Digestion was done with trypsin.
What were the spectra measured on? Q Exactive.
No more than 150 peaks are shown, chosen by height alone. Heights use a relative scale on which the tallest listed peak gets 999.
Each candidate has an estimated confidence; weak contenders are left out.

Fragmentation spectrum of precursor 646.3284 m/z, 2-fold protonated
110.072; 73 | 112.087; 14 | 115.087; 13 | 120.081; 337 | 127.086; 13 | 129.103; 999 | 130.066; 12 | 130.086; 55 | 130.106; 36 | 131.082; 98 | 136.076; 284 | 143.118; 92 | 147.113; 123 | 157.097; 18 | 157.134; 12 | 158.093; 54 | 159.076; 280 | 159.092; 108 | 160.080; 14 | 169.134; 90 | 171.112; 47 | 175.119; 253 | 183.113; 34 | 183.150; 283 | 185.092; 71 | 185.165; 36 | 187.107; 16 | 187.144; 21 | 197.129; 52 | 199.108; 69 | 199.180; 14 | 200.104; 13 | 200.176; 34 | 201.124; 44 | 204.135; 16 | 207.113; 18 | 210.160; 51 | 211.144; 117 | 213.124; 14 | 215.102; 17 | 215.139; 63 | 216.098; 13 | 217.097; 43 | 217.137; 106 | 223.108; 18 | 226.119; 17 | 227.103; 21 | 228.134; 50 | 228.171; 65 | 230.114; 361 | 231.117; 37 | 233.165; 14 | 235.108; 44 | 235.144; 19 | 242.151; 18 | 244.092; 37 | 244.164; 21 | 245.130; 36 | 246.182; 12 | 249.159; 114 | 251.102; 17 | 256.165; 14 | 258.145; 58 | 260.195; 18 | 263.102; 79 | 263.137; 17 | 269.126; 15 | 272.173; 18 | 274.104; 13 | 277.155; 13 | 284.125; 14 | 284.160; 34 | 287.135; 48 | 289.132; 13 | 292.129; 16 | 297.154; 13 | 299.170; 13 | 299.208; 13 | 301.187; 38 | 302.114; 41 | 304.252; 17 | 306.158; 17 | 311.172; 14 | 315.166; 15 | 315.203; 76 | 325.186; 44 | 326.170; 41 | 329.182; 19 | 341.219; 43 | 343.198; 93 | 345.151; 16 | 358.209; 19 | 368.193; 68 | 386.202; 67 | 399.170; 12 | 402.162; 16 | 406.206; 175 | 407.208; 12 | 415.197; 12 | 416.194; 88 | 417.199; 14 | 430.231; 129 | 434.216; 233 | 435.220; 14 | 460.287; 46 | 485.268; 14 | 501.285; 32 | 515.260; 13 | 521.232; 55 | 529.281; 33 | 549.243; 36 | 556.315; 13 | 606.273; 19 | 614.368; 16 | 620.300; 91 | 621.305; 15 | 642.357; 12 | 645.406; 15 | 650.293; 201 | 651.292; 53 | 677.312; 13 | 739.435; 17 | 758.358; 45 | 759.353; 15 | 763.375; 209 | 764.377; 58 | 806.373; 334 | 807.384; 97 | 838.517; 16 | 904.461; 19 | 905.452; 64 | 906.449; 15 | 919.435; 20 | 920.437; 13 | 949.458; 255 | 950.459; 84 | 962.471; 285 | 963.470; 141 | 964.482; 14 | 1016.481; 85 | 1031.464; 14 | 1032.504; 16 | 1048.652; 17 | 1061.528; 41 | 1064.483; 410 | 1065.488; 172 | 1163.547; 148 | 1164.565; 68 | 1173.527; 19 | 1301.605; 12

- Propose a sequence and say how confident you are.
  KVDWLTDQMR [confident, 99%]

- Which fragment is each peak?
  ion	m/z
y8	1064.483
y7	949.458
y1	175.119
y3	434.216
y6	763.375
y5	650.293
y8 13C	1065.488
y9	1163.547
b2-NH3	211.144
imm. W	159.092
b3	343.198
y7 13C	950.459
a3	315.203
b2	228.171
y6 13C	764.377
y1-NH3	158.093
y5 13C	651.292
b2-H2O	210.160
b3-H2O	325.186
b3-NH3	326.170
y4	549.243
a2	200.176
b4	529.281
a4	501.285
y2	306.158
a5	614.368
imm. R-NH3	112.087
y3 13C	435.220
y2-NH3	289.132
b5	642.357
internal DWL	415.197

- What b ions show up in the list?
  b2, b3, b4 and b5.

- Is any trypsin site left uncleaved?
  Cleavage was missed after K1, for a total of 1.

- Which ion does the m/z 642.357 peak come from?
  m/z 642.357 is identified as b5, representing the first 5 residues (KVDWL), charge 1+.